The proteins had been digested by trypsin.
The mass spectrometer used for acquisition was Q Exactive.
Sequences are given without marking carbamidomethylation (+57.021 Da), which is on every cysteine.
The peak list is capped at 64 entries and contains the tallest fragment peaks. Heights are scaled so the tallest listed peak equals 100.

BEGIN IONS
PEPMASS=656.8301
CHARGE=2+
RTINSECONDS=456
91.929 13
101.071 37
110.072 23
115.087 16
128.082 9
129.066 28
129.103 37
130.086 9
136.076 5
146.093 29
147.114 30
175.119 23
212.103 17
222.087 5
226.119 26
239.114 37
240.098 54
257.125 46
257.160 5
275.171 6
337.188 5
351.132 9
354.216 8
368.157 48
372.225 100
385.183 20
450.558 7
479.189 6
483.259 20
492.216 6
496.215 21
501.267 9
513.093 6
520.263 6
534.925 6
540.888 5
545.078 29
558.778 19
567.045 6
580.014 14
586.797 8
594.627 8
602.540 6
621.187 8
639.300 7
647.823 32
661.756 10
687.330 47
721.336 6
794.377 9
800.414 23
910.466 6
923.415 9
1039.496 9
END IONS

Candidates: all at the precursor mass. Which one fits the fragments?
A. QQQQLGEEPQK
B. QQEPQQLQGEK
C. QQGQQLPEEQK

QQQQLGEEPQK, labeled A. b and y ions matched to peaks: 8 for A, 2 for B and 3 for C.

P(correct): 0.99
Interpreted peaks:
a1 101.07
y1-H2O 129.10
y1-NH3 130.09
y1 147.11
int(PQ) 226.12
b2-H2O 239.11
b2-NH3 240.10
b2 257.13
y2-H2O 257.16
y2 275.17
y3-H2O 354.22
b3-NH3 368.16
y3 372.23
b3 385.18
y4-H2O 483.26
b4-NH3 496.22
y4 501.27
precursor-H2O²⁺ 647.82
y6 687.33
b7-H2O 794.38
y7 800.41
y8-H2O 910.47
b8-H2O 923.42
y9-NH3 1039.50